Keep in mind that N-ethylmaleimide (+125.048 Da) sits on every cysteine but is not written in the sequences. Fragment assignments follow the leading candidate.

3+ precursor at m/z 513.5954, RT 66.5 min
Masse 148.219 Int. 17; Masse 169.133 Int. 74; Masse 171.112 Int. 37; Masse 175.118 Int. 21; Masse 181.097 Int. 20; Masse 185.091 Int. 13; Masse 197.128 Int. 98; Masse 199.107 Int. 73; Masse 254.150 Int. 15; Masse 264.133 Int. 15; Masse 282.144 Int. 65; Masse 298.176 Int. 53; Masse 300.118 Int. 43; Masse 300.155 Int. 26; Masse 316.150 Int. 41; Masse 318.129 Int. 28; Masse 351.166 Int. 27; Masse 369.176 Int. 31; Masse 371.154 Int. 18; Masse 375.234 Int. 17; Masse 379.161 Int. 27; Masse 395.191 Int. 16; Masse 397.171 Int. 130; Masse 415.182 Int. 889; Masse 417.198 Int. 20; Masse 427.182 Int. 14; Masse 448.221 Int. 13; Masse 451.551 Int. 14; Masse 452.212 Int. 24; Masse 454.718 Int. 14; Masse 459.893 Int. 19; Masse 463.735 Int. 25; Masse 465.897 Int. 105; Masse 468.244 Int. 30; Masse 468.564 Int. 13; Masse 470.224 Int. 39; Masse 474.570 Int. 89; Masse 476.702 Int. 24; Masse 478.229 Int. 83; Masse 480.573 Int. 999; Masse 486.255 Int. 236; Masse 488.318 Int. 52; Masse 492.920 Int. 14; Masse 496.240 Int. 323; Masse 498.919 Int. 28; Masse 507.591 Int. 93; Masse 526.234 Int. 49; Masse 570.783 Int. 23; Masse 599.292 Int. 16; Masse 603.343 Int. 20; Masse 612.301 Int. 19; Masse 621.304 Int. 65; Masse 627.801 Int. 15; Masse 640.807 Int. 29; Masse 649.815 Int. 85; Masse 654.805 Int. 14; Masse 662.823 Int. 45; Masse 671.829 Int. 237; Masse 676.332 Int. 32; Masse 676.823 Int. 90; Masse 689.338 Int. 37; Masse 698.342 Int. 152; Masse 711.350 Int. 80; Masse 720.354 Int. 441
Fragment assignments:
mz,ion
175.118,y1
375.234,y3
488.318,y4
463.735,y8^2
570.783,y10^2
621.304,y11^2
671.829,y12^2
448.221,y12^3
720.354,y13^2
480.573,y13^3
197.128,b2
298.176,b3
612.301,y11-18^2
662.823,y12-18^2
711.350,y13-18^2
496.240,b5-18
169.133,a2
507.591,precursor-18^3
282.144,int(PTT-18)
300.118,int(TTD-18)
300.155,int(PTT)
316.150,int(TDV)
318.129,int(TTD)
415.182,int(PTTD)
417.198,int(TTDV)
Candidate: VPTTDVSVVDLTVR and a calcium ion in place of two protons (+37.947 Da), position not fixed by the fragments
ID confidence: highly likely

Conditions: The study's record names Yarrowia lipolytica and Rhodotorula toruloides. The study tests whether lipid accumulation in nitrogen- or phosphorus-limited oleaginous yeasts comes from higher lipid biosynthetic flux or from less dilution by growth, using 13C-glucose tracing and quantitative proteomics in Rhodotorula toruloides and Yarrowia lipolytica. These runs are label-free, absolute-quantification proteomics of R. toruloides lysate spiked with the UPS2 standard and fractionated by reverse-phase HPLC. Sample details: strain: IFO0880; material: cells; method: label-free data-dependent acquisition, Orbitrap Fusion Lumos. The proteins underwent trypsin digestion. Fragmentation = HCD.